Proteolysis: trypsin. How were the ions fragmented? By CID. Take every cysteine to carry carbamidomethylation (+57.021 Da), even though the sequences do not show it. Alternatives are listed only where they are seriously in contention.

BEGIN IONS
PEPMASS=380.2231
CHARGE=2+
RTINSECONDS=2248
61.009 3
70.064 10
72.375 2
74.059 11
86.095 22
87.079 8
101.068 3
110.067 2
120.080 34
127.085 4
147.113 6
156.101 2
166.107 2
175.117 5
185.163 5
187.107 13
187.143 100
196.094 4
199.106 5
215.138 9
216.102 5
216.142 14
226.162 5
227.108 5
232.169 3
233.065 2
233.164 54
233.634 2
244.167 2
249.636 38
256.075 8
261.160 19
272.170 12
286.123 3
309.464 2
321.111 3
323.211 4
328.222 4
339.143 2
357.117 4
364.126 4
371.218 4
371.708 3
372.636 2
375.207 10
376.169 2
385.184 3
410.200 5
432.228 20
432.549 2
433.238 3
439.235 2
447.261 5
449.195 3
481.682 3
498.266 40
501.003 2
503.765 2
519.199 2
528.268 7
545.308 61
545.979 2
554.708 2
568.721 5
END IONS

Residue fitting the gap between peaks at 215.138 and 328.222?
The two peaks differ by 113.084; this matches leucine or isoleucine (L/I), residue mass 113.084.

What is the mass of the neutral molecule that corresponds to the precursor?
M = (m/z − 1.00728) × 2 = 758.432 Da.

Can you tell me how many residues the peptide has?
The peptide has 7 residues.

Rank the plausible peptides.
TIIGPMK [90%]

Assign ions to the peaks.
70.064 is imm(P); 74.059 is imm(T); 86.095 is imm(L/I); 147.113 is y1; 187.143 is a2; 215.138 is b2; 286.123 is internal GPM; 328.222 is b3; 371.218 is prec-H2O^2; 371.708 is prec-NH3^2; 375.207 is y3; 432.228 is y4; 545.308 is y5

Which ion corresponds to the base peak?
Identity of m/z 187.143: a2 - the first 2 residues (TI), charge 1+, minus CO.